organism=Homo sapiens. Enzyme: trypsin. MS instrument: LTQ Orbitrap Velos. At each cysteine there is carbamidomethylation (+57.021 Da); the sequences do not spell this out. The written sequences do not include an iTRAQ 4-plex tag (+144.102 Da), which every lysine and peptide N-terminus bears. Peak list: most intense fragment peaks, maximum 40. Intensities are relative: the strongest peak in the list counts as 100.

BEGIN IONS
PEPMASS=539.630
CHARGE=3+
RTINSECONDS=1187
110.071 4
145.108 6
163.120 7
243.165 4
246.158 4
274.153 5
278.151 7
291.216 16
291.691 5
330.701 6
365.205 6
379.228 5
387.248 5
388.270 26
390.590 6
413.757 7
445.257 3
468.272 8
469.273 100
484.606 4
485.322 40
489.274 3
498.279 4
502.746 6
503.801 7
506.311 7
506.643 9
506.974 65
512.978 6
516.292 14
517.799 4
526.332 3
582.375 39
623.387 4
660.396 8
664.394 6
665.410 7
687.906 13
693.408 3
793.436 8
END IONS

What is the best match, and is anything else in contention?
EGGKPPT[+79.9663]PPPK
Conf.: near certain, 99%
Not ruled out: nothing close

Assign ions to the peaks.
145.108: intact tag
243.165: y3++
246.158: a1
274.153: b1
291.216: y1
291.691: y4++
330.701: b4++
379.228: b5++
387.248: internal GGK
388.270: y2
469.273: b7-H3PO4++
485.322: y3
506.974: precursor-H3PO4+++
517.799: b8-H3PO4++
582.375: y4
623.387: y10-H3PO4++
660.396: b4
665.410: y5-H3PO4

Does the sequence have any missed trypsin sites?
No, none.

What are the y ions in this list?
y1, y2, y3 and y4.

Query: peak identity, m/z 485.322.
At m/z 485.322 the ion is y3, which denotes the last 3 residues (PPK), charge 1+.

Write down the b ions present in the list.
b1, b4 and b5.